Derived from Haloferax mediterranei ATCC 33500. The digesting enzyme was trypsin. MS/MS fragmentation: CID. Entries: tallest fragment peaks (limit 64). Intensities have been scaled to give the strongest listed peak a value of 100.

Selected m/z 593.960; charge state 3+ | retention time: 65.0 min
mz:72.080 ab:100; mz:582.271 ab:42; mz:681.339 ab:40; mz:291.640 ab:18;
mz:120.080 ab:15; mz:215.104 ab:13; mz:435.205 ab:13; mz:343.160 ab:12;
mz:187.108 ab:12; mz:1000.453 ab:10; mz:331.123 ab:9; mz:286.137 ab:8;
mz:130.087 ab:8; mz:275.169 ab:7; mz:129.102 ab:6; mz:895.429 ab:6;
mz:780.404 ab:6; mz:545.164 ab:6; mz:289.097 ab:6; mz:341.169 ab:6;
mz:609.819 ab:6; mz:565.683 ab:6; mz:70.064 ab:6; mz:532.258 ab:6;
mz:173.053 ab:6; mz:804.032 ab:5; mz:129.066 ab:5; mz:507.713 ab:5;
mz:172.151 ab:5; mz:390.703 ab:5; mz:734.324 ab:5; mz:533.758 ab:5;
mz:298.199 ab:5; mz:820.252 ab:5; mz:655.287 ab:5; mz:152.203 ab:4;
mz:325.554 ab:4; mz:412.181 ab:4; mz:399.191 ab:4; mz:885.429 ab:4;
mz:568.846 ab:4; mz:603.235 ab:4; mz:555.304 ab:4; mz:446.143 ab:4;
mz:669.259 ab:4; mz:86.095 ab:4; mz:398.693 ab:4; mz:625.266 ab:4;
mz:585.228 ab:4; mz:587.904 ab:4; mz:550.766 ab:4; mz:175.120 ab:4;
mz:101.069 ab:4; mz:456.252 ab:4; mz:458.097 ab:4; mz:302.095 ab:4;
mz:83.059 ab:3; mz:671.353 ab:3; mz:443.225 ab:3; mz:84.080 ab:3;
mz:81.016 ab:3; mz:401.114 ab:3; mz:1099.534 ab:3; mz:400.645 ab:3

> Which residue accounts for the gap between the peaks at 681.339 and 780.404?
The spacing of 99.065 matches valine (V), whose residue mass is 99.068.

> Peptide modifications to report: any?
Yes, as follows: carbamidomethylation on C14.

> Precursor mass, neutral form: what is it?
1778.858 Da, which is the difference m/z − 1.00728 multiplied by 3.

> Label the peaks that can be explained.
275.169 is y2; 435.205 is y3; 582.271 is y4; 291.640 is y4^2+; 681.339 is y5; 341.169 is y5^2+; 780.404 is y6; 390.703 is y6^2+; 895.429 is y7; 215.104 is b2; 343.160 is b3; 456.252 is b4; 555.304 is b5; 885.429 is b9; 1000.453 is b10; 1099.534 is b11; 129.102 is y1-H2O; 130.087 is y1-NH3; 187.108 is a2; 129.066 is int GA; 286.137 is int ADV; 289.097 is int C(+57.02)Q; 331.123 is int DSGA; 72.080 is immonium V; 84.080 is immonium K-NH3; 86.095 is immonium L/I; 120.080 is immonium F

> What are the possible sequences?
VDQIVDSGADVVFC(+57.02)QK
Estimated confidence: 0.99
Other possibilities: none found

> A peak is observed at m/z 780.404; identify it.
m/z 780.404 = y6; the last 6 residues (VVFCQK), charge 1+.